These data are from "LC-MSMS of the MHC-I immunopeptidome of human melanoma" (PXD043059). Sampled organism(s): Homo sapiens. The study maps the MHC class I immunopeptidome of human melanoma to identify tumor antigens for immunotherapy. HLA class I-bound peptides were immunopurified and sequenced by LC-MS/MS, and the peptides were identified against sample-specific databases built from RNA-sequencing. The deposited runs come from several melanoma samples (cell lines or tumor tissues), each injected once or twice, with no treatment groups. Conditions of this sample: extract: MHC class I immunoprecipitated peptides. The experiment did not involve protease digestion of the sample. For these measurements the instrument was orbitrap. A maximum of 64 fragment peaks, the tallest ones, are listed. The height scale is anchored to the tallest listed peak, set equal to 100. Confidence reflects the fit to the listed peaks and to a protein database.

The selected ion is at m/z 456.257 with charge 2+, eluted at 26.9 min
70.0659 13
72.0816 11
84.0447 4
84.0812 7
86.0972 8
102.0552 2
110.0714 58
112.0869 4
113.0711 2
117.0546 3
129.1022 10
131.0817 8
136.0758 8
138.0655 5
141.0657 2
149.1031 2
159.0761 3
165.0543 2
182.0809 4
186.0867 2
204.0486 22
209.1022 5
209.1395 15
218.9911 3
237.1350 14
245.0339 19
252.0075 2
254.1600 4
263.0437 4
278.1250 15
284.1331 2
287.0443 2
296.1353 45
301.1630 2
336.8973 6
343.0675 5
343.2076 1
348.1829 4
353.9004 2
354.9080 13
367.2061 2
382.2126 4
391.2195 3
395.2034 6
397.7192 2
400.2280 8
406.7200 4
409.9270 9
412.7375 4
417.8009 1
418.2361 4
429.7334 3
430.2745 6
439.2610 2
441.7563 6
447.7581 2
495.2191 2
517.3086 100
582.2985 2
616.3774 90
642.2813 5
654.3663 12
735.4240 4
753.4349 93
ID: SAHVSGRVV
Certainty: almost certain
Next best: none
Mods: none; Elemental formula: C38H66N14O12; Monoisotopic mass: 910.4985 Da; Cleavages seen: 7 of 8; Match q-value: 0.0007; Precursor neutral mass: 910.499 Da
Peak assignments: 72.0816 Imm-V | 110.0714 Imm-H | 112.0869 Imm-R-NH3 | 131.0817 a2 | 141.0657 b2-H2O | 159.0761 b2 | 209.1022 int AH | 209.1395 int HV-CO | 237.1350 int HV | 278.1250 b3-H2O | 296.1353 b3 | 301.1630 int SGR | 348.1829 b7++ | 367.2061 a4 | 395.2034 b4 | 397.7192 b8++ | 400.2280 int VSGR | 412.7375 y8++ | 430.2745 y4 | 517.3086 y5 | 616.3774 y6 | 735.4240 y7-H2O | 753.4349 y7